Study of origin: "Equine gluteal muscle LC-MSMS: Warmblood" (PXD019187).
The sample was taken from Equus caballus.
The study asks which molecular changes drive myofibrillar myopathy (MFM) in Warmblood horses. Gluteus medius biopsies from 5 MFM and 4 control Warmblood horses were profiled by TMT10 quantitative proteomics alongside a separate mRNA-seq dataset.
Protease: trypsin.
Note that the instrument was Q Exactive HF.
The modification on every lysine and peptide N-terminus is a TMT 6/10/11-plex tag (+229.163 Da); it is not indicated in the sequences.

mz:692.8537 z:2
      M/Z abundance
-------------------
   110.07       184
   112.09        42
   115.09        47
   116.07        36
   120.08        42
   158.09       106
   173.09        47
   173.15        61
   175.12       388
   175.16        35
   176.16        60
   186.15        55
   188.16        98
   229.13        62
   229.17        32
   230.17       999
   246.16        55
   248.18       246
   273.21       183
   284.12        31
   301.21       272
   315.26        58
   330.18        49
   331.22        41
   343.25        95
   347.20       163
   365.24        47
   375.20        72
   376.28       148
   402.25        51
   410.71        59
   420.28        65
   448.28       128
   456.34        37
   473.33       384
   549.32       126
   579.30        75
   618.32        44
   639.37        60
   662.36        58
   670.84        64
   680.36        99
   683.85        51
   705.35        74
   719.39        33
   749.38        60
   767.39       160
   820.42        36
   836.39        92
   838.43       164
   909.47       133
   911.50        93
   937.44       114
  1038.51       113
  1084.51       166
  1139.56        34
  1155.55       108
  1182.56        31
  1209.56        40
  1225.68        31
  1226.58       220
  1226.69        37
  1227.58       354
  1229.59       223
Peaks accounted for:
- imm R-NH3, 112.09
- imm F, 120.08
- y1-NH3, 158.09
- internal TA, 173.09
- y1, 175.12
- y2-NH3, 229.13
- cleaved tag, 230.17
- y2, 246.16
- a1, 273.21
- b1, 301.21
- y3-NH3, 330.18
- y3, 347.20
- a2, 420.28
- b2, 448.28
- b3, 549.32
- y6, 618.32
- b4-H2O, 662.36
- b4, 680.36
- prec-H2O 2+, 683.85
- y7, 705.35
- b5-H2O, 749.38
- b5, 767.39
- b6-H2O, 820.42
- y8, 836.39
- b6, 838.43
- b7, 909.47
- y9, 937.44
- b8, 1038.51
- y10, 1084.51
- b9, 1139.56
Sequence: AFTMSAAETAR
Estimated probability: 99%
Modified residues: only the fixed ones | Formula: C56[13C]4H98N15[15N]O19S | Theoretical neutral mass: 1383.7019 Da | Backbone bonds with an ion: 10 of 10 | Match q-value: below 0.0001 | Stretches of unproven order: none